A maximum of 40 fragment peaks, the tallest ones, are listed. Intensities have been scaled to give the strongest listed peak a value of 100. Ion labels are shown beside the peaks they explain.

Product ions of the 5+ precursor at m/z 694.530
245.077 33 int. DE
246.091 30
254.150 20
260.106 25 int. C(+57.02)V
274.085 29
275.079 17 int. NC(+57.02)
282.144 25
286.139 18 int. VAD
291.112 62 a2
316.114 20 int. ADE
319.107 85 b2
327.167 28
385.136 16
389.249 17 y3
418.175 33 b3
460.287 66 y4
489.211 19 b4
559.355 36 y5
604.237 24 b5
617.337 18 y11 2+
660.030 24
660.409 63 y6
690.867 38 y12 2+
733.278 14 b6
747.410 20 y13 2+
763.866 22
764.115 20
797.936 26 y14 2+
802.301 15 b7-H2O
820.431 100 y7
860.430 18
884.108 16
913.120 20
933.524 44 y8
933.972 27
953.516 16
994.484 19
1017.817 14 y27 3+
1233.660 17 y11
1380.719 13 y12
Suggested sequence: (+57.02)-TC(+57.02)VADESAENC(+57.02)DKSLHTLFGDKLC(+57.02)TVATLR
Estimated probability: 0.90
Monoisotopic mass: 3467.6119 Da
Explained intensity: 72%
Bond coverage: 15 of 29
Protein: Albumin (ALB, P02768)
Species: Homo sapiens
Observed mass: 3467.614 Da
Order not fixed by the main ion series: T1-C2, S7-H16, G20-K22, T28-R30

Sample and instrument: The sample under study is from Homo sapiens. Tendon biopsies from patients with acute Achilles tendon rupture taken during surgical repair were profiled by label-free proteomics to find proteins prognostic of good versus poor 1-year patient-reported and functional outcome. The candidate eEF2 was then studied by gene silencing in fibroblasts. The sample: material: Achilles tendon biopsy; clinical group: acute Achilles tendon rupture; method: C18 nanoLC, Q Exactive HF, data-dependent HCD. Digest: trypsin. Acquired with HCD fragmentation.